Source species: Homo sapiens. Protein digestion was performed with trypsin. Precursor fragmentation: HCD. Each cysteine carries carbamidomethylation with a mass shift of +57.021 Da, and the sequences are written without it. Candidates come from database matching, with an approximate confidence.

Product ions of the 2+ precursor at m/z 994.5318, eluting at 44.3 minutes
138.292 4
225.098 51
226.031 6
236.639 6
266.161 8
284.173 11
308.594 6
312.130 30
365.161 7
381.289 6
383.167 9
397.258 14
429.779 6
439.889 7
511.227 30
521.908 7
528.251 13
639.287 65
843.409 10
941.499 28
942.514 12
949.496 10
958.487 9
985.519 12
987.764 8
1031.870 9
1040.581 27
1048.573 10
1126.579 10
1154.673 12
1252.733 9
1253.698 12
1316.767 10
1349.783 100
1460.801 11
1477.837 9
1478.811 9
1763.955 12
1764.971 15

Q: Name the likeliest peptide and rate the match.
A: SHSAQQPVLVSQTLDIHK, 99%

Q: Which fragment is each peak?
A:
mz,ion
284.17,y2
397.26,y3
941.50,y8
1040.58,y9
1252.73,y11
1349.78,y12
1477.84,y13
1763.96,y16
225.10,b2
312.13,b3
383.17,b4
511.23,b5
639.29,b6
266.16,y2-H2O
1460.80,y13-NH3
942.51,y17-NH3^2+
365.16,b4-H2O
985.52,parent-H2O^2+
1764.97,y16 isotope

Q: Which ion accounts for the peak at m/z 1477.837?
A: That peak, m/z 1477.837, is y13: the last 13 residues (QPVLVSQTLDIHK), charge 1+.

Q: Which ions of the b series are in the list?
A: b2, b3, b4, b5 and b6.